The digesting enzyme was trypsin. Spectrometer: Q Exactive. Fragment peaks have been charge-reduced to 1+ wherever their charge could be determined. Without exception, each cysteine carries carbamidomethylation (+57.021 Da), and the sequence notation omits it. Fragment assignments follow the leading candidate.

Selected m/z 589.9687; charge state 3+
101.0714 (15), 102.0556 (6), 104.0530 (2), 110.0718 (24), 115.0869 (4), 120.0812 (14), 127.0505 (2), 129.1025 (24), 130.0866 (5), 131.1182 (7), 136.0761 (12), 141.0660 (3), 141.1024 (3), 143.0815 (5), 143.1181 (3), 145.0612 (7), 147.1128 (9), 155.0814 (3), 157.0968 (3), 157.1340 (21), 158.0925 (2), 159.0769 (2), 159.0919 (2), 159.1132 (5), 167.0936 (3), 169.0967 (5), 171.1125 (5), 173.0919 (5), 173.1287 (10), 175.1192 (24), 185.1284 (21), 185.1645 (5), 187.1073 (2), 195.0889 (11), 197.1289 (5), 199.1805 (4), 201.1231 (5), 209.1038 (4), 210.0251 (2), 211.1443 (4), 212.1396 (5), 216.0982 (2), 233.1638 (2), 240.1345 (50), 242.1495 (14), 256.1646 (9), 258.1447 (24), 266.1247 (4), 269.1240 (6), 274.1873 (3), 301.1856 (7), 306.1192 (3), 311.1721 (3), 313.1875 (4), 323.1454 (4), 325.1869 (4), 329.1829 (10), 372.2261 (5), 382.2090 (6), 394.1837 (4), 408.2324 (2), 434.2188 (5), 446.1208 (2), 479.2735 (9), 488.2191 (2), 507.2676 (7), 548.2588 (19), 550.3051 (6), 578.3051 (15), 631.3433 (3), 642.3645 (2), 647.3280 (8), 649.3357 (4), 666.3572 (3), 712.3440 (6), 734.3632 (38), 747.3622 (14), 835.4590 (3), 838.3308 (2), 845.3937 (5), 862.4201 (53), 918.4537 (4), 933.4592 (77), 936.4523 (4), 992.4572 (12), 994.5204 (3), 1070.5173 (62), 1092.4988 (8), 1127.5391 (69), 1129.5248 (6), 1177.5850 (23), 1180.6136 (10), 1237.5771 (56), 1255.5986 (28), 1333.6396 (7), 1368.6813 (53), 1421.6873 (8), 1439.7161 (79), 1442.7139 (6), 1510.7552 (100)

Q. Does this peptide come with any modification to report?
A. No modifications to list.

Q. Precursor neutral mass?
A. That works out to 1766.884 Da: (m/z − 1.00728) × 3.

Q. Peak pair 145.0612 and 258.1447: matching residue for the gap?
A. Gap: 113.0835 | Match: leucine or isoleucine (L/I) | Residue mass: 113.0841

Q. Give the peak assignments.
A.
101.0714: Q immonium
110.0718: H immonium
115.0869: int. AA-CO
127.0505: b2-H2O
143.0815: int. AA
145.0612: b2
157.1340: int. IA-CO
158.0925: y1-NH3
159.1132: int. SV-CO
167.0936: int. GH-CO
169.0967: int. SV-H2O
173.1287: int. SI-CO
175.1192: y1
185.1284: int. IA
187.1073: int. SV
195.0889: int. GH
201.1231: int. SI
209.1038: int. HA
216.0982: int. QS
240.1345: b3-H2O
242.1495: int. LQ
256.1646: int. IAA
258.1447: b3
266.1247: y4-NH3 2+
274.1873: y2
301.1856: a4
311.1721: b4-H2O
313.1875: int. ALQ
323.1454: int. QGH
329.1829: b4
382.2090: b5-H2O
394.1837: int. QGHA
434.2188: y3
548.2588: y4
647.3280: y5
734.3632: y6
747.3622: y14-NH3 2+
845.3937: y7-NH3
862.4201: y7
933.4592: y8
1070.5173: y9
1127.5391: y10
1237.5771: y11-H2O
1255.5986: y11
1368.6813: y12
1439.7161: y13
1510.7552: y14

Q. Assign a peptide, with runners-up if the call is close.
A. GSIAALQGHAQSVNCVR
Assignment confidence: 99%

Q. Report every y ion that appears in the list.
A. y1, y2, y3, y4, y5, y6, y7, y8, y9, y10, y11, y12, y13 and y14.